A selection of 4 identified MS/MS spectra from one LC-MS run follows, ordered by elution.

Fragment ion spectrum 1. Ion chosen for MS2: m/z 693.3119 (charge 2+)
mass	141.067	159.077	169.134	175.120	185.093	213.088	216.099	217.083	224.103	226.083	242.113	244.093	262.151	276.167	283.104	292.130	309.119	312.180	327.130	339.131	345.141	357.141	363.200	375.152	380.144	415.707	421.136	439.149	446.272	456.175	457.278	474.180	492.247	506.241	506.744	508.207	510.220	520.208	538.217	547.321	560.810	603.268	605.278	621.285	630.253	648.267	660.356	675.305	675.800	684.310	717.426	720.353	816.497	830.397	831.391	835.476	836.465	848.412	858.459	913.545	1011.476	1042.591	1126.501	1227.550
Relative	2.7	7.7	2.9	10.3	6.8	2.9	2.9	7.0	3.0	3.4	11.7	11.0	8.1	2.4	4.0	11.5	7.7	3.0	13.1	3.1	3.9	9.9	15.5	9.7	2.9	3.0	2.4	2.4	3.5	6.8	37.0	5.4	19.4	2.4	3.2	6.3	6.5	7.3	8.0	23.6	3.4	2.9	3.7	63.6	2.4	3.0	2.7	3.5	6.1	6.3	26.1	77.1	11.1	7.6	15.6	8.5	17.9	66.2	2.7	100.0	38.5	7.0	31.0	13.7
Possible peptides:
1. GTTDYQVEETSR - near certain, 99%
Theoretical neutral mass: 1384.6107 Da | Precursor mass error: -1.0 ppm | Measured neutral mass: 1384.609 Da
Peak assignments:
| m/z | ion |
|---|---|
| 141.07 | b2-H2O |
| 159.08 | b2 |
| 175.12 | y1 |
| 217.08 | internal TD |
| 242.11 | b3-H2O |
| 262.15 | y2 |
| 292.13 | internal YQ |
| 357.14 | b4-H2O |
| 363.20 | y3 |
| 375.15 | b4 |
| 380.14 | internal TDY |
| 415.71 | y7-H2O^2 |
| 492.25 | y4 |
| 506.24 | y8^2 |
| 508.21 | internal TDYQ |
| 510.22 | a5 |
| 520.21 | b5-H2O |
| 538.22 | b5 |
| 605.28 | y10-H2O^2 |
| 621.29 | y5 |
| 648.27 | b6-H2O |
| 684.31 | prec-H2O^2 |
| 720.35 | y6 |
| 830.40 | y7-H2O |
| 831.39 | y7-NH3 |
| 848.41 | y7 |
| 1011.48 | y8 |
| 1126.50 | y9 |
| 1227.55 | y10 |

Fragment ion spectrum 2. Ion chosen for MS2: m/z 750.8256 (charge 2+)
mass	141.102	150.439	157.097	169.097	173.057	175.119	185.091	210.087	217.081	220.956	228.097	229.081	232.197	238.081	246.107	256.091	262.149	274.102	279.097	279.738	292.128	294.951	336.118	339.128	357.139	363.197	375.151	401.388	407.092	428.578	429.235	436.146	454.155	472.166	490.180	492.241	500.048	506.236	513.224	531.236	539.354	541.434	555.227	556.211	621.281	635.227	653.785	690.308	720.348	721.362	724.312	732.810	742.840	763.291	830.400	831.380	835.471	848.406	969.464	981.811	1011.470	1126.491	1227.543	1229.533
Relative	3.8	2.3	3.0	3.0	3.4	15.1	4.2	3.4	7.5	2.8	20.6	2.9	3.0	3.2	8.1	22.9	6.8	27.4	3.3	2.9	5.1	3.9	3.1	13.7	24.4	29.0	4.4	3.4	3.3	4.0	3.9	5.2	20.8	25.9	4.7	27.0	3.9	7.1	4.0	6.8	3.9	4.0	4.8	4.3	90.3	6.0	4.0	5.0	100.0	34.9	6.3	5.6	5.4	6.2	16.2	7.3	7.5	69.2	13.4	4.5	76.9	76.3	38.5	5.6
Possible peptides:
1. DGTTDYQVEETSR - near certain, 99%
Theoretical neutral mass: 1499.6376 Da | Precursor mass error: -0.6 ppm | Measured neutral mass: 1499.637 Da
Peak assignments:
| m/z | ion |
|---|---|
| 173.06 | b2 |
| 175.12 | y1 |
| 217.08 | internal TD |
| 246.11 | a3 |
| 256.09 | b3-H2O |
| 262.15 | y2 |
| 274.10 | b3 |
| 279.10 | internal DY |
| 292.13 | internal YQ |
| 357.14 | b4-H2O |
| 363.20 | y3 |
| 375.15 | b4 |
| 472.17 | b5-H2O |
| 490.18 | b5 |
| 492.24 | y4 |
| 506.24 | y8^2 |
| 621.28 | y5 |
| 635.23 | b6-H2O |
| 720.35 | y6 |
| 763.29 | b7-H2O |
| 830.40 | y7-H2O |
| 831.38 | y7-NH3 |
| 848.41 | y7 |
| 1011.47 | y8 |
| 1126.49 | y9 |
| 1227.54 | y10 |

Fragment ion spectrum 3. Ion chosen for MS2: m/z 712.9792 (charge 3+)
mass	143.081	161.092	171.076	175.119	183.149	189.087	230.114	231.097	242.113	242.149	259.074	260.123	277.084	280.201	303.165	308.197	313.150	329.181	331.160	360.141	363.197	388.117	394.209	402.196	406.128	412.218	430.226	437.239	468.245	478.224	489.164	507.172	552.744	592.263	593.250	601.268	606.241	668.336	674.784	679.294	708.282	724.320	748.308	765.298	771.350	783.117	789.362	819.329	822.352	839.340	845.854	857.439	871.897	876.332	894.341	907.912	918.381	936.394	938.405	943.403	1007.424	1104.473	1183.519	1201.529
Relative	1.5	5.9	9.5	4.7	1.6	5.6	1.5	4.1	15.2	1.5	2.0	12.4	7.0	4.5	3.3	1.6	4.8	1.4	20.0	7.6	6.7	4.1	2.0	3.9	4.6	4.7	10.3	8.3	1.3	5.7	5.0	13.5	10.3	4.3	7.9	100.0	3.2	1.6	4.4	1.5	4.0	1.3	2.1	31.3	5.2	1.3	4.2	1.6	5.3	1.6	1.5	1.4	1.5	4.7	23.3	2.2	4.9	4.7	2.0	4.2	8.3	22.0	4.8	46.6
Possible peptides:
1. TSAAVTEEM(+15.99)PPLEGDDDTSR - near certain, 99%
Theoretical neutral mass: 2135.9165 Da | Precursor mass error: -0.3 ppm | Measured neutral mass: 2135.916 Da
Peak assignments:
| m/z | ion |
|---|---|
| 143.08 | internal AA |
| 161.09 | a2 |
| 171.08 | b2-H2O |
| 175.12 | y1 |
| 189.09 | b2 |
| 230.11 | internal SAA |
| 231.10 | internal TE |
| 242.11 | b3-H2O |
| 242.15 | internal AAV |
| 259.07 | internal EM(+15.99)-H2O |
| 260.12 | b3 |
| 277.08 | internal EM(+15.99) |
| 303.17 | a4 |
| 308.20 | internal PPL |
| 313.15 | b4-H2O |
| 329.18 | internal SAAV |
| 331.16 | b4 |
| 360.14 | internal TEE |
| 363.20 | y3 |
| 388.12 | internal EEM(+15.99)-H2O |
| 406.13 | internal EEM(+15.99) |
| 412.22 | b5-H2O |
| 430.23 | b5 |
| 437.24 | internal PPLE |
| 478.22 | y4 |
| 507.17 | internal TEEM(+15.99) |
| 552.74 | y10^2 |
| 592.26 | y11-H2O^2 |
| 593.25 | y5 |
| 601.27 | y11^2 |
| 674.78 | y12^2 |
| 679.29 | y19^3 |
| 708.28 | y6 |
| 765.30 | y7 |
| 771.35 | b8-H2O |
| 789.36 | b8 |
| 876.33 | y8-H2O |
| 894.34 | y8 |
| 918.38 | b9-H2O |
| 936.39 | b9 |
| 1007.42 | y9 |
| 1104.47 | y10 |
| 1183.52 | y11-H2O |
| 1201.53 | y11 |

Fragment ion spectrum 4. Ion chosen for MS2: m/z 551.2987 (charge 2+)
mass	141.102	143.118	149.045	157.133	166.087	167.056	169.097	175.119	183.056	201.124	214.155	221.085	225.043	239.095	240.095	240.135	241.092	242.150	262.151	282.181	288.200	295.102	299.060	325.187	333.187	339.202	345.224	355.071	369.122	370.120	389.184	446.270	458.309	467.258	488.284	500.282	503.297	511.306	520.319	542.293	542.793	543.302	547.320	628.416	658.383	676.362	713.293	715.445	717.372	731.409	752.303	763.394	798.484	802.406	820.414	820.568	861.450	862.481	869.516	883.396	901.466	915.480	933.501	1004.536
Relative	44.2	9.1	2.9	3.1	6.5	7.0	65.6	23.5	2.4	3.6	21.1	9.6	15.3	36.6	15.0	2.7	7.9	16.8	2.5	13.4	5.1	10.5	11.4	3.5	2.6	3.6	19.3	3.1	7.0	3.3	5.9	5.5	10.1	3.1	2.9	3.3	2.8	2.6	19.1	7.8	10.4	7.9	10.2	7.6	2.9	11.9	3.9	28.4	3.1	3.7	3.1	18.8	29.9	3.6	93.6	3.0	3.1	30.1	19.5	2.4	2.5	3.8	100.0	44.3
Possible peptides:
1. PALGSETLASR - near certain, 99%
Theoretical neutral mass: 1100.5826 Da | Precursor mass error: +0.2 ppm | Measured neutral mass: 1100.583 Da
Peak assignments:
| m/z | ion |
|---|---|
| 141.10 | a2 |
| 169.10 | b2 |
| 175.12 | y1 |
| 242.15 | internal ALG |
| 262.15 | y2 |
| 282.18 | b3 |
| 333.19 | y3 |
| 339.20 | b4 |
| 446.27 | y4 |
| 467.26 | y9^2 |
| 542.29 | prec-H2O^2 |
| 542.79 | prec-H2O^2 13C |
| 547.32 | y5 |
| 676.36 | y6 |
| 763.39 | y7 |
| 802.41 | y8-H2O |
| 820.41 | y8 |
| 915.48 | y9-H2O |
| 933.50 | y9 |
| 1004.54 | y10 |

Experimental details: Sample organism: Homo sapiens. A COFRADIC protocol is applied to enrich ubiquitinated peptides from a native human Jurkat cell lysate and map endogenous ubiquitination sites without tagged ubiquitin or remnant antibodies. A single lysate was processed and its COFRADIC fractions were analysed separately by LC-MS/MS. The experiment used HCD for fragmentation.